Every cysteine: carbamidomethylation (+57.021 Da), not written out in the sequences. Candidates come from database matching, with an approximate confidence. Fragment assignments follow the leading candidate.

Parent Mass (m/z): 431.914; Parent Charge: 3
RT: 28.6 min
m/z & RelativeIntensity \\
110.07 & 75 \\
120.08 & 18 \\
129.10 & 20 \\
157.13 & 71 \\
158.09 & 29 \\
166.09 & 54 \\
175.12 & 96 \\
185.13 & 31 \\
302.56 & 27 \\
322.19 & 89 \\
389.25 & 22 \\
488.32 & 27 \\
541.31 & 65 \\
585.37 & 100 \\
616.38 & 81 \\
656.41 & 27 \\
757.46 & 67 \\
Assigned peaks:
m/z 175.12: y1 +R
m/z 389.25: y3 +TL
m/z 488.32: y4 +V
m/z 585.37: y5 +P
m/z 656.41: y6 +A
m/z 757.46: y7 +T
m/z 185.13: b2 +LA
m/z 158.09: y1-NH3
m/z 157.13: a2
m/z 110.07: imm(H)
Sequence: LAQSHTAPVTLR
Assignment confidence: confident, 99%
Modifications: none
Monoisotopic mass: 1292.7201 Da
Share of listed intensity explained: 61%
Cleavages seen: 7 of 11
From protein: HPr family phosphocarrier protein (NMQ05_06330, A0ACD4B9R1)
Precursor neutral mass: 1292.720 Da
Residues whose order the peaks leave open: L1-A2, Q3-H5, T10-L11

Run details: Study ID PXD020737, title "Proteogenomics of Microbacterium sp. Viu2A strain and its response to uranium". Organism(s): Microbacterium sp. Sample conditions: strain: Viu2A. Digestion protease: trypsin. For these measurements the instrument was Q Exactive HF.